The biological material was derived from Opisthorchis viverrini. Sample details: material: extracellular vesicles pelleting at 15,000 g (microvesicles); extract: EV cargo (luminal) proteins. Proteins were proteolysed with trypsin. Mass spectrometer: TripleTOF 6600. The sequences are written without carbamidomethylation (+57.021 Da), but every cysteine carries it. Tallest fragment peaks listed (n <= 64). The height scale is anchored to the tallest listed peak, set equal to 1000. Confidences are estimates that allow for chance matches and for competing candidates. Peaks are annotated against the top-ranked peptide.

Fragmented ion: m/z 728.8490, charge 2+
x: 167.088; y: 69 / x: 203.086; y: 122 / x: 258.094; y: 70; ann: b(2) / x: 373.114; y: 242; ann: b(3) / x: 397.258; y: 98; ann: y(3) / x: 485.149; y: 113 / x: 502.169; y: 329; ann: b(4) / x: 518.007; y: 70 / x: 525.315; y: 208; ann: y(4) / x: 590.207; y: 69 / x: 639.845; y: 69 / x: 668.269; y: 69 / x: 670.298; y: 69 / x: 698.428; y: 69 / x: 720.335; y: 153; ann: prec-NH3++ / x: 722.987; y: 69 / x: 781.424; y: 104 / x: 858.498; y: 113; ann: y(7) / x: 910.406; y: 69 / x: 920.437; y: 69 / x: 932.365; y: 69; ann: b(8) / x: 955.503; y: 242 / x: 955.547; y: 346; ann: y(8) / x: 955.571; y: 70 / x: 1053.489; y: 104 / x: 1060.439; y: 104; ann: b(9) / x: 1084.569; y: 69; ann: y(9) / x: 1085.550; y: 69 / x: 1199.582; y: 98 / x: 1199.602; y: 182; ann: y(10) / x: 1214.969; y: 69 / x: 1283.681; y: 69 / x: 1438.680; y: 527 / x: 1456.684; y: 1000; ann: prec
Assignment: CPDEPSFVQHIK
P(correct): 99%
Theoretical neutral mass: 1455.6816 Da
Precursor error: +1.2 ppm
Share of listed intensity explained: 57%
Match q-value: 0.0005
Protein match: Uncharacterized protein (T265_05907, A0A074ZIU5)
Measured neutral mass: 1455.683 Da
Order not shown by the fragments: C1-P2, S6-V8, H10-K12